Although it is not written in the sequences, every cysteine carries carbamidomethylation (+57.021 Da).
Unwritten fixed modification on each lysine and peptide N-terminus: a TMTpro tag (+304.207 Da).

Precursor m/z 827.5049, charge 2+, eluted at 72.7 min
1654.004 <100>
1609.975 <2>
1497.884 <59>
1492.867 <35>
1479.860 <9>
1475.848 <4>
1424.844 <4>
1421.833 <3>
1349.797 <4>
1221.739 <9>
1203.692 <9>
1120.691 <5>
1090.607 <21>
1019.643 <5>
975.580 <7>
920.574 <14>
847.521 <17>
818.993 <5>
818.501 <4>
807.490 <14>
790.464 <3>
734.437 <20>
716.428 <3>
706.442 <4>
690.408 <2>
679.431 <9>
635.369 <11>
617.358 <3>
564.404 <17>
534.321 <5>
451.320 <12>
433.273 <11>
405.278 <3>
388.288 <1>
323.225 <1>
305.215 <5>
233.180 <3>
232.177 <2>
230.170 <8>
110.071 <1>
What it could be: {"QTTVIQDLK": "almost certain, 99%"}
Modifications: only the fixed ones
Theoretical neutral mass: 1652.9958 Da
Precursor mass error: -0.3 ppm
Explained intensity: 69%
Bond coverage: 8 of 8
Peaks accounted for:
1654.004 <100> = precursor
1609.975 <2> = none
1497.884 <59> = none
1492.867 <35> = none
1479.860 <9> = none
1475.848 <4> = none
1424.844 <4> = none
1421.833 <3> = none
1349.797 <4> = none
1221.739 <9> = y8
1203.692 <9> = b8
1120.691 <5> = y7
1090.607 <21> = b7
1019.643 <5> = y6
975.580 <7> = b6
920.574 <14> = y5
847.521 <17> = b5
818.993 <5> = precursor-NH3++
818.501 <4> = precursor-H2O++
807.490 <14> = y4
790.464 <3> = y4-NH3
734.437 <20> = b4
716.428 <3> = b4-H2O
706.442 <4> = a4
690.408 <2> = none
679.431 <9> = y3
635.369 <11> = b3
617.358 <3> = b3-H2O
564.404 <17> = y2
534.321 <5> = b2
451.320 <12> = y1
433.273 <11> = b1
405.278 <3> = a1
388.288 <1> = none
323.225 <1> = none
305.215 <5> = intact tag
233.180 <3> = none
232.177 <2> = none
230.170 <8> = none
110.071 <1> = none

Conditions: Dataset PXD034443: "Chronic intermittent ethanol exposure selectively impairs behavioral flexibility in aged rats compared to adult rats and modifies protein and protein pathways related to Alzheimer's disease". Source species: Rattus norvegicus. Experimental condition: material: hippocampus; time: young adult (8 weeks old at start); tmt mix: ethanol gavage and water gavage rats; fraction: 4. Proteins were proteolysed with trypsin. MS instrument: Q Exactive HF.